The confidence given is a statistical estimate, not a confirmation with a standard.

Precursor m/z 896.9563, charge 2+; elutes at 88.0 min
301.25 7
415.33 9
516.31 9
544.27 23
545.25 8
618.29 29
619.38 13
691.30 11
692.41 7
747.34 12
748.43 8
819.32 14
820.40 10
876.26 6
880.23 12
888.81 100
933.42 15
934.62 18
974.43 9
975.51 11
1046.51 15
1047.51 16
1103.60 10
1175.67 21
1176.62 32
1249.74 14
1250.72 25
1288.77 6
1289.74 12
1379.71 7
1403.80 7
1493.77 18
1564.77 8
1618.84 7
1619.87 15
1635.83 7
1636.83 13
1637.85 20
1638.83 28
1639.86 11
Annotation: y(5) (618.29); y(6) (747.34); y(8) (974.43); y(10) (1249.74); b(1) (301.25); b(2) (415.33); b(3) (544.27); b(4) (691.30); b(5) (819.32); b(6) (933.42); b(7) (1046.51); b(8) (1175.67); b(9) (1288.77); b(12) (1618.84); a(3) (516.31); precursor-NH3++ (888.81); b(3) isotope (545.25); y(5) isotope (619.38)
Possible peptides:
#1 [TMT6plex]-ANEFQNIELNSER (prob. 99%)
Mods: a TMT 6/10/11-plex tag on the N-terminus; Chemical formula: C73[13C]4H122N21[15N]O27; Precursor error: +1.5 ppm; Explained intensity: 51%; Backbone bonds with an ion: 10 of 12; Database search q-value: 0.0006; Source protein: dihydropyrimidine dehydrogenase (NADP(+)) (PAPYR_2780, A0ABQ8UP25); Species: Paratrimastix pyriformis; Observed mass: 1791.898 Da; Residues the ladder does not order: N10-E12

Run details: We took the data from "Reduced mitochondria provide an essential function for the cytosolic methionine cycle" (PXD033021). Derived from Paratrimastix pyriformis. Sample details: material: cells; tmt channels: differential centrifugation subcellular fractions (LOPIT). Protease used: trypsin. Fragmentation by CID; spectra measured on Orbitrap Fusion. Expect fragment mass errors of up to 0.5 m/z.